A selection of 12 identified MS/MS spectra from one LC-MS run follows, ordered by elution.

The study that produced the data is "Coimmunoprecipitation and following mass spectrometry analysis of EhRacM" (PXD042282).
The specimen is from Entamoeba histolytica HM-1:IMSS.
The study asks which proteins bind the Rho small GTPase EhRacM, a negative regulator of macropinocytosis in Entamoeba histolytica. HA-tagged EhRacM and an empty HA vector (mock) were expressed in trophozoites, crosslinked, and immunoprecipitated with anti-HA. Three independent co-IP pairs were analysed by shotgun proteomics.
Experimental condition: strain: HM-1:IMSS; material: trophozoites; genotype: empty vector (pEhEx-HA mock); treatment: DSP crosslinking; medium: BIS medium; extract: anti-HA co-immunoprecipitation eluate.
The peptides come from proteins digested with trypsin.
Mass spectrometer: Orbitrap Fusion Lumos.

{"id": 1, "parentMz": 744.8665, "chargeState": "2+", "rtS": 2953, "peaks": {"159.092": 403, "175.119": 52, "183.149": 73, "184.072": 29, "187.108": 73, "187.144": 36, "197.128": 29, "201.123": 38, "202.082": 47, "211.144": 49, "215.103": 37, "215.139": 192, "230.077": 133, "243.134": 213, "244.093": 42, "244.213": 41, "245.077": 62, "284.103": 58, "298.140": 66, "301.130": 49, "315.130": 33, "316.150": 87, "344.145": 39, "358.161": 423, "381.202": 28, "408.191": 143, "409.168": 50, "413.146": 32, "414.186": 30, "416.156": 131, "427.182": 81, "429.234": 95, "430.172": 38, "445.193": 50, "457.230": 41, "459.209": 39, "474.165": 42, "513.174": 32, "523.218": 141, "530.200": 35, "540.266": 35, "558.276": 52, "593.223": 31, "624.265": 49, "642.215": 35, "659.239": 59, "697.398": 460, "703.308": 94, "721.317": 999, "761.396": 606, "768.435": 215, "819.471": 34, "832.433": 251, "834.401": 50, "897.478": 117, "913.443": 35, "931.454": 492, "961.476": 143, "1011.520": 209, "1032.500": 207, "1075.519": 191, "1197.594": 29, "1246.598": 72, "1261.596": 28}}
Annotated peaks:
y3 +C[Carbamidomethyl]TK	408.191
y4 +D	523.218
y5 +T	624.265
y6 +P	721.317
y7 +I	834.401
y8 +P	931.454
y9 +T	1032.500
y11 +DV	1246.598
b2 +IE	243.134
b3 +D	358.161
b4 +V	457.230
b5 +T	558.276
y6-H2O	703.308
y8-H2O	913.443
b5-H2O	540.266
a2	215.139
a4	429.234
int. PI-CO	183.149
int. DV-CO	187.108
int. VT	201.123
int. PI	211.144
int. DV	215.103
int. ED	245.077
int. DVT-H2O	298.140
int. DVT	316.150
int. EDV	344.145
int. EDVT	445.193
int. PTDC[Carbamidomethyl]	474.165
Match: IEDVTPIPTDC[Carbamidomethyl]TK, 0.99
Apparently also in the isolation window: NDWNEAPTGM[Oxidation]LAR [z=2] - y1 175.119, b2 230.077, b3 416.156, b4 530.200, b5 659.239, y7 761.396, y8 832.433, y9 961.476, y10 1075.519, y11 1261.596

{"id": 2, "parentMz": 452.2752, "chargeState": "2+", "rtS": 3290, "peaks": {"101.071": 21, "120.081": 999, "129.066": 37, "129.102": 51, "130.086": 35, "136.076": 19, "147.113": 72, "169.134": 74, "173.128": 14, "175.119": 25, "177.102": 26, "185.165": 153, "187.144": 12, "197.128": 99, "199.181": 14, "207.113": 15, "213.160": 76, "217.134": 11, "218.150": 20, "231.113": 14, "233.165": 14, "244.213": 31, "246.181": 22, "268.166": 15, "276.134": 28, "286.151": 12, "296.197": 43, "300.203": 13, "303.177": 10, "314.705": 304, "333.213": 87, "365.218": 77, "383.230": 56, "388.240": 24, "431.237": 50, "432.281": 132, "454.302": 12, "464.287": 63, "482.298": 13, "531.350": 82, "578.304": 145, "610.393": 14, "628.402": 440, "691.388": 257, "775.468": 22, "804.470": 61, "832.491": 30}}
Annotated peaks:
y1 +R	175.119
y2 +Q	303.177
y3 +Q	431.237
y4 +F	578.304
y5 +L	691.388
y6 +L	804.470
b2 +VL	213.160
y2-NH3	286.151
a2	185.165
int. FQ	276.134
Q immonium	101.071
F immonium	120.081
Match: VLLFQQR, 0.99

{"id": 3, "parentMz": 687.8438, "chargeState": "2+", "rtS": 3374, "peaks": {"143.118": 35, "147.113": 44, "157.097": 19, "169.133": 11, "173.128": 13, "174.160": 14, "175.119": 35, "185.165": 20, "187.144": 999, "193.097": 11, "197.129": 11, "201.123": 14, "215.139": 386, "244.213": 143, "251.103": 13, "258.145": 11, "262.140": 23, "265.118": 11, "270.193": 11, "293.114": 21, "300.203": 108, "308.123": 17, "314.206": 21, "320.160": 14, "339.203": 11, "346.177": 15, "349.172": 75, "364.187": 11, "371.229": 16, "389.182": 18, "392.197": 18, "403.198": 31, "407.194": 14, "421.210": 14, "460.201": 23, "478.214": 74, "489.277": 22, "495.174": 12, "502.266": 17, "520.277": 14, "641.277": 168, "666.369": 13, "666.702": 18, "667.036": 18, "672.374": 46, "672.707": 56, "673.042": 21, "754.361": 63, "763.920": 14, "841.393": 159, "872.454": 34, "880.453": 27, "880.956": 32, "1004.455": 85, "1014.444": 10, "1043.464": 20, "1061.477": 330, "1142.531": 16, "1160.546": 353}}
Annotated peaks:
y1 +K	147.113
y2 +D	262.140
y3 +S	349.172
y4 +E	478.214
y5 +Y	641.277
y6 +I	754.361
y7 +S	841.393
y8 +Y	1004.455
y9 +G	1061.477
y10 +V	1160.546
b2 +TI	215.139
b3 +V	314.206
b4 +G	371.229
y4-H2O	460.201
y9-H2O	1043.464
y10-H2O	1142.531
b2-H2O	197.129
a2	187.144
int. VG	157.097
int. SI-CO	173.128
int. SI	201.123
int. YS	251.103
int. YE-CO	265.118
int. YE	293.114
int. GYS	308.123
int. VGY	320.160
int. YSI-H2O	346.177
int. YSI	364.187
int. VGYS	407.194
int. GYSI	421.210
int. YESD	495.174
Match: TIVGYSIYESDK, 0.99

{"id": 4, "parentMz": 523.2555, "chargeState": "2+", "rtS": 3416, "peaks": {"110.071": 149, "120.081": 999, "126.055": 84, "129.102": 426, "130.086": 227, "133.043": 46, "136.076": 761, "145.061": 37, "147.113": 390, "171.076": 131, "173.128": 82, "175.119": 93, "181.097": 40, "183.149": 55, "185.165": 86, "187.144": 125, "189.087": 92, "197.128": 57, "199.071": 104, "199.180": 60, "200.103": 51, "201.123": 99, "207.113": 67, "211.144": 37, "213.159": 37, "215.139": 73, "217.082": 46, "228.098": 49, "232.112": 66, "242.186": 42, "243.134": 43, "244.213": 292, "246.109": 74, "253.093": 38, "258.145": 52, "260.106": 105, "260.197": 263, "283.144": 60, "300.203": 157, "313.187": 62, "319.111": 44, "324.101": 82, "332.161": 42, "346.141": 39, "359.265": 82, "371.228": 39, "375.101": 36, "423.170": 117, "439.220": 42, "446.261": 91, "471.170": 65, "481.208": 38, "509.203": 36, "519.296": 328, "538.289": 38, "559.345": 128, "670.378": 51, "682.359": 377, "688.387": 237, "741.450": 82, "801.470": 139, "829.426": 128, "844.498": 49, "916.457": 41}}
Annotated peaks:
y1 +K	147.113
y2 +I	260.197
y3 +V	359.265
y4 +C[Carbamidomethyl]	519.296
y5 +Y	682.359
y6 +F	829.426
y7 +S	916.457
b2 +ES	217.082
y1-H2O	129.102
y1-NH3	130.086
y2-H2O	242.186
b2-H2O	199.071
b3-H2O	346.141
b4-H2O	509.203
a2	189.087
int. VI-CO	185.165
int. VI	213.159
int. C[Carbamidomethyl]V-CO	232.112
int. C[Carbamidomethyl]V	260.106
int. YC[Carbamidomethyl]	324.101
int. YC[Carbamidomethyl]V	423.170
int. FYC[Carbamidomethyl]	471.170
F immonium	120.081
C(cam) immonium	133.043
Y immonium	136.076
Match: ESFYC[Carbamidomethyl]VIK, 0.99

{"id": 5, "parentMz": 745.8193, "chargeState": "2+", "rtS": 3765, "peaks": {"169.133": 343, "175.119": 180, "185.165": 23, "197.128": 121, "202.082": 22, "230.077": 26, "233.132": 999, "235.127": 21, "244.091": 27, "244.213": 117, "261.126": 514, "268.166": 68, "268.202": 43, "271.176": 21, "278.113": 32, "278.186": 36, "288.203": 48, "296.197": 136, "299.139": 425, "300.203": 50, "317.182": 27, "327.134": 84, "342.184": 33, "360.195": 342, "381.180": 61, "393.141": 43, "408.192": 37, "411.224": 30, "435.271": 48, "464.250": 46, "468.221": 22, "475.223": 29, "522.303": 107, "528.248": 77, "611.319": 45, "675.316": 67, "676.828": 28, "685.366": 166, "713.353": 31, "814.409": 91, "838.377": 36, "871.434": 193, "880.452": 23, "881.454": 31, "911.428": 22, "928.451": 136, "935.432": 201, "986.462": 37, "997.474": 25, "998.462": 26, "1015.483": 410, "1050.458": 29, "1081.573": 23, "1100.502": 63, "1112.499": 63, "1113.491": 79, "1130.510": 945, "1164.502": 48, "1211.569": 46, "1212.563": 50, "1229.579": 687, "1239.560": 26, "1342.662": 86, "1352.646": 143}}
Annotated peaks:
y3 +M[Oxidation]SK	381.180
y4 +F	528.248
y5 +F	675.316
y6 +Y	838.377
y7 +P	935.432
y7++	468.221
y8 +D	1050.458
y9 +N	1164.502
b2 +YY	327.134
y3-CH4SO	317.182
y4-CH4SO	464.250
y5-CH4SO	611.319
y7-CH4SO	871.434
y8-CH4SO	986.462
y9-CH4SO	1100.502
a2	299.139
Match: YYNDPYFFM[Oxidation]SK, 0.90
Apparently also in the isolation window: M[Oxidation]LVDSNEYSFIR [z=2] - y1 175.119, b2 261.126, y2 288.203, b3 360.195, y3 435.271, b4 475.223, y4 522.303, y5 685.366, y6 814.409, y7 928.451, y8 1015.483, y9 1130.510, y10 1229.579, y11 1342.662

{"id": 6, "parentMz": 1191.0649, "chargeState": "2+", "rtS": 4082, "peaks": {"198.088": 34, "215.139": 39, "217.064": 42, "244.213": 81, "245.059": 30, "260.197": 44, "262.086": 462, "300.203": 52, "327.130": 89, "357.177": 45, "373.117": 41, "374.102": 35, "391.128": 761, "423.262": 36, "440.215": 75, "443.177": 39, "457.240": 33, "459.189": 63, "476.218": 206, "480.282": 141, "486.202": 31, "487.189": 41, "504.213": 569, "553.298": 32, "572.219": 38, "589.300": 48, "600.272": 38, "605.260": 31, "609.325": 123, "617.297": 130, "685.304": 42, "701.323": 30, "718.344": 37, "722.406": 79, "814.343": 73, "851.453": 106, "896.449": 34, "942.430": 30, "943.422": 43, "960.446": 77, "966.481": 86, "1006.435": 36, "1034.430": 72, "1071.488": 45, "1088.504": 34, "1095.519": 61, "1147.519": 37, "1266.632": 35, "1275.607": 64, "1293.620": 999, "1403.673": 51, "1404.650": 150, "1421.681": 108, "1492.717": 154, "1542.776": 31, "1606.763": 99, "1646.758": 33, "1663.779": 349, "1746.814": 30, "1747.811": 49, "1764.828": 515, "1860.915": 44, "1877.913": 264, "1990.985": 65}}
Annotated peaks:
y2 +IK	260.197
y3 +Y	423.262
y4 +G	480.282
y5 +E	609.325
y6 +L	722.406
y7 +E	851.453
y8 +D	966.481
y9 +E	1095.519
y11 +PT	1293.620
y12 +Q	1421.681
y13 +A	1492.717
y14 +N	1606.763
y15 +G	1663.779
y16 +T	1764.828
y17 +I	1877.913
y18 +I	1990.985
b2 +M[Oxidation]N	262.086
b3 +E	391.128
b4 +I	504.213
b5 +I	617.297
b6 +T	718.344
b9 +GNA	960.446
b10 +Q	1088.504
y11-H2O	1275.607
y12-H2O	1403.673
y12-NH3	1404.650
y15-NH3	1646.758
y16-H2O	1746.814
y16-NH3	1747.811
b2-CH4SO	198.088
b2-NH3	245.059
b3-CH4SO	327.130
b3-H2O	373.117
b3-NH3	374.102
b4-CH4SO	440.215
b4-H2O	486.202
b4-NH3	487.189
b5-CH4SO	553.298
b5-NH3	600.272
b6-NH3	701.323
b9-CH4SO	896.449
b9-H2O	942.430
b9-NH3	943.422
b10-NH3	1071.488
a4	476.218
a5	589.300
int. IT	215.139
int. NEI	357.177
int. PTED	443.177
int. PTEDE	572.219
int. PTEDEL	685.304
Match: M[Oxidation]NEIITGNAQPTEDELEGYIK, 0.98

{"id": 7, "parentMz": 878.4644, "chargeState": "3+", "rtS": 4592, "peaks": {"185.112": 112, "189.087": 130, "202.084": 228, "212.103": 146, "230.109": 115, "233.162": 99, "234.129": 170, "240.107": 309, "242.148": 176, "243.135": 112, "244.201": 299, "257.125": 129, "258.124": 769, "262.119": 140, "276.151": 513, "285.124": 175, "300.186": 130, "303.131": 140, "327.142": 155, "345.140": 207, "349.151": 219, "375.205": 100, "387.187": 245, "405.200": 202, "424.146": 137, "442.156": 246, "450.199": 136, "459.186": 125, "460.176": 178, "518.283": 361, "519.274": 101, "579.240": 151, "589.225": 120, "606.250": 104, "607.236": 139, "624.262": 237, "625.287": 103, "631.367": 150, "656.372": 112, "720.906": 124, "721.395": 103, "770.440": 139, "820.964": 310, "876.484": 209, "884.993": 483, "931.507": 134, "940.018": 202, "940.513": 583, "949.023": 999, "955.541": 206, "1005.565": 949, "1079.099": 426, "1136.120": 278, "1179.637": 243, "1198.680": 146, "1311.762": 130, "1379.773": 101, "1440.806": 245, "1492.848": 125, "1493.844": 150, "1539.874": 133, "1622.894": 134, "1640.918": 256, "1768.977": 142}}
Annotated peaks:
y3 +EEK	405.200
y4 +L	518.283
y5 +I	631.367
y8 +PNI	955.541
y10 +SR	1198.680
y11 +L	1311.762
y12 +E	1440.806
y12++	720.906
y13 +V	1539.874
y13++	770.440
y14 +T	1640.918
y14++	820.964
y15 +Q	1768.977
y15++	884.993
y16++ +Q	949.023
y17++ +I	1005.565
y18++ +F	1079.099
y19++ +N	1136.120
b6	624.262
y3-H2O	387.187
y15-NH3++	876.484
y16-H2O++	940.018
y16-NH3++	940.513
b4-H2O	345.140
b5-H2O	459.186
b6-H2O	606.250
b6-NH3	607.236
int. ST	189.087
int. SN	202.084
int. PN	212.103
int. IQ	242.148
int. EL	243.135
int. QQ	257.125
int. NF	262.119
int. TSN	303.131
int. SNF	349.151
int. NFI	375.205
int. TSNF	450.199
Match: SSTSNFIQQTVELSRPNIILEEK, 0.99

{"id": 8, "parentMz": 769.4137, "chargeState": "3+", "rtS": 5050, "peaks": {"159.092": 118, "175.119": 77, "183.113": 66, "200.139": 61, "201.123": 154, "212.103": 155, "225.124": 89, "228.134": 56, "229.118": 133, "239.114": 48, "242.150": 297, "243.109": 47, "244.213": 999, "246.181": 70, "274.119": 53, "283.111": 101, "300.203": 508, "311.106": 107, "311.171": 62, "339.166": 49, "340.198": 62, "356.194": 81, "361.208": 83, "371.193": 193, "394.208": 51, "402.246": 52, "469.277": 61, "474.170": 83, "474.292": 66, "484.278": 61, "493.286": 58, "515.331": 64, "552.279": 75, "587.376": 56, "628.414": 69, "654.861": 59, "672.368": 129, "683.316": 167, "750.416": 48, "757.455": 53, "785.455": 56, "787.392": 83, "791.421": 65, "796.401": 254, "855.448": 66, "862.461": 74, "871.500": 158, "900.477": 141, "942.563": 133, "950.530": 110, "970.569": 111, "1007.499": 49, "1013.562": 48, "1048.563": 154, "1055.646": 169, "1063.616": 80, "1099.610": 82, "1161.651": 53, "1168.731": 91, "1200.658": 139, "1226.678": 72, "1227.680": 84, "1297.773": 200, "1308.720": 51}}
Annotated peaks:
y1 +R	175.119
y3 +NL	402.246
y4 +I	515.331
y5 +L	628.414
y6 +E	757.455
y7 +N	871.500
y8 +V	970.569
y9 +E	1099.610
y10 +T	1200.658
b2 +TH	239.114
b5 +AEI	552.279
b6 +M	683.316
b7 +I	796.401
b9 +PN	1007.499
Match: THAEIMIPNVTEVNELINLR, 0.99

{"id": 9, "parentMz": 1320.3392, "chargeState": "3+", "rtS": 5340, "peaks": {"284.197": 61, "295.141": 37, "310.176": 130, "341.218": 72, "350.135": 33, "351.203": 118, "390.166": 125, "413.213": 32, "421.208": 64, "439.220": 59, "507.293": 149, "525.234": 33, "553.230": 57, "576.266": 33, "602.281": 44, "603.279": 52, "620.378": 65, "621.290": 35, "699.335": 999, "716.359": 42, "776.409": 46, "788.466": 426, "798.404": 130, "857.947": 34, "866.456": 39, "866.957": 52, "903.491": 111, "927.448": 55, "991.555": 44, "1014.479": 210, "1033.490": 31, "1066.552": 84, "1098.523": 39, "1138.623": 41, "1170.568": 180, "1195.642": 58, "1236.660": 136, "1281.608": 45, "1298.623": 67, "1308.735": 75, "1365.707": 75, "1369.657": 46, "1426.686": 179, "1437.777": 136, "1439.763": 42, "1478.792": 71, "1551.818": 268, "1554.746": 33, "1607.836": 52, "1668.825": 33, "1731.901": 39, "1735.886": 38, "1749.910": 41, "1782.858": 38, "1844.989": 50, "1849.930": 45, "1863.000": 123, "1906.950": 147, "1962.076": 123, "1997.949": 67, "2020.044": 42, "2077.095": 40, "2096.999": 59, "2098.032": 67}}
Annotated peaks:
y2 +YK	310.176
y3 +E	439.220
y4 +Y	602.281
y5 +P	699.335
y6 +V	798.404
y7 +E	927.448
y8 +S	1014.479
y10 +GV	1170.568
y11 +Q	1298.623
y12 +A	1369.657
y13 +G	1426.686
y14 +Q	1554.746
y16 +DL	1782.858
y18 +NT	1997.949
y19 +V	2096.999
b3 +LNL	341.218
b9	991.555
b10 +F	1138.623
b11 +G	1195.642
b12 +L	1308.735
b13 +E	1437.777
b14 +N	1551.818
b14++	776.409
b16 +PT	1749.910
b17 +I	1863.000
b18 +V	1962.076
b35++	1906.950
y3-H2O	421.208
y11-NH3	1281.608
b16-H2O	1731.901
b16-H2O++	866.456
b16-NH3++	866.957
b17-H2O	1844.989
int. PYE	390.166
int. PYEY	553.230
Match: LNLIDIAHTFGLENPTIVNTDLQGAQGVSEVPYEYK, 0.99

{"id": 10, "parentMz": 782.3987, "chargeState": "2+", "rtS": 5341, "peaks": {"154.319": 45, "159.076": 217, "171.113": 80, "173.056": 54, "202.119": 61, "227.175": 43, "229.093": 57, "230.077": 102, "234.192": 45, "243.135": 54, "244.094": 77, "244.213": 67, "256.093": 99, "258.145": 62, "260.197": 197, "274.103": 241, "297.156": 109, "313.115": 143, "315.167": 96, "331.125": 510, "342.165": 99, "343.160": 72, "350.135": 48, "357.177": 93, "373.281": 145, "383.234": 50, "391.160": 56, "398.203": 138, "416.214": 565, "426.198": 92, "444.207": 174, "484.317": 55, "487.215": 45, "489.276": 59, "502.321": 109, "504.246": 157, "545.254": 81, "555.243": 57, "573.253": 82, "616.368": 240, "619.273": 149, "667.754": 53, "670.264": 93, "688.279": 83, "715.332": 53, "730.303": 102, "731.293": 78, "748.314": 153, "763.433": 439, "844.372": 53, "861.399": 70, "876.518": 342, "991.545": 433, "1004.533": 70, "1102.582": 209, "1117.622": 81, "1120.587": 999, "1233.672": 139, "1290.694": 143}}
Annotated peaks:
y2 +IK	260.197
y3 +L	373.281
y4 +E	502.321
y5 +N	616.368
y6 +F	763.433
y7 +L	876.518
y8 +D	991.545
y9 +E	1120.587
y10 +I	1233.672
y11 +G	1290.694
b2 +TG	159.076
b3 +D	274.103
b4 +G	331.125
b5 +I	444.207
b6 +E	573.253
b7 +D	688.279
y4-H2O	484.317
y9-H2O	1102.582
b3-H2O	256.093
b4-H2O	313.115
b5-H2O	426.198
b6-H2O	555.243
b7-H2O	670.264
a5	416.214
a6	545.254
int. GI	171.113
int. GD	173.056
int. LI	227.175
int. GDG	230.077
int. IE	243.135
int. NE	244.094
int. GDGI	343.160
int. NEL	357.177
int. FNE	391.160
int. LFNE	504.246
Match: TGDGIEDLFNELIK, 0.99

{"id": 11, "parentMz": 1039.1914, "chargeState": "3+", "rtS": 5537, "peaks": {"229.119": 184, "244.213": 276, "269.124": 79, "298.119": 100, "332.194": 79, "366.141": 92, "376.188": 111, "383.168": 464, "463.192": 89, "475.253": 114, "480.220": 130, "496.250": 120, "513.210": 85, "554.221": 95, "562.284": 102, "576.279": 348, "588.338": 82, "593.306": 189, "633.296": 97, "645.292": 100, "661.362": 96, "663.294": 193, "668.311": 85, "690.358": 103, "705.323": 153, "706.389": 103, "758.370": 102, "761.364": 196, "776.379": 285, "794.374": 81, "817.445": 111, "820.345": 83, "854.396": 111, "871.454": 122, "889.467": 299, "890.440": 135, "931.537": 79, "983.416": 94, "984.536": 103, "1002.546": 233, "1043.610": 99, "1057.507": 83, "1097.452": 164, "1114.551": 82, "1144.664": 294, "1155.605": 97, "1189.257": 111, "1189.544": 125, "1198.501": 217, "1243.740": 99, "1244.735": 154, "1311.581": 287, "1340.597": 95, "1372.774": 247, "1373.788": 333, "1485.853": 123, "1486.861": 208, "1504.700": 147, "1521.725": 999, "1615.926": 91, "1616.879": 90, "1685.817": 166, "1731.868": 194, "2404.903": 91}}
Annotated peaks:
y4	576.279
y5 +E	705.323
y6 +D	820.345
y7 +Y	983.416
y8 +N	1097.452
y9 +T	1198.501
y10 +L	1311.581
y12 +PI	1521.725
y12++	761.364
y14 +PL	1731.868
y18++	1057.507
b2 +DL	229.119
b3 +F	376.188
b6 +TEG	663.294
b7 +L	776.379
b8 +L	889.467
b9 +L	1002.546
y12-NH3	1504.700
b6-H2O	645.292
b7-H2O	758.370
b8-H2O	871.454
b9-H2O	984.536
int. PNG	269.124
int. PNGN	383.168
int. PNGNP	480.220
int. PNGNPL	593.306
Match: DLFTEGLLLPNGNPLPILTNYDENEWK, 0.99

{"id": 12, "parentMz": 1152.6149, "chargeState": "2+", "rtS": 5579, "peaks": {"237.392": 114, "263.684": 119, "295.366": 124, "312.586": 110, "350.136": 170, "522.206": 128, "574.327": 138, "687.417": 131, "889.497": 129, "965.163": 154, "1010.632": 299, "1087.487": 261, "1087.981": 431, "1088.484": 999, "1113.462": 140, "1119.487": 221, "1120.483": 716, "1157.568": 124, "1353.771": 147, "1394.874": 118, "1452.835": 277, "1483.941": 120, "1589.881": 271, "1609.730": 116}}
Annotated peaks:
y5	574.327
y6 +I	687.417
y9 +PLI	1010.632
y12 +DDI	1353.771
y13 +V	1452.835
b3 +DYA	350.136
Match: DYAFNQIVDDIPLIITQIGR, 0.90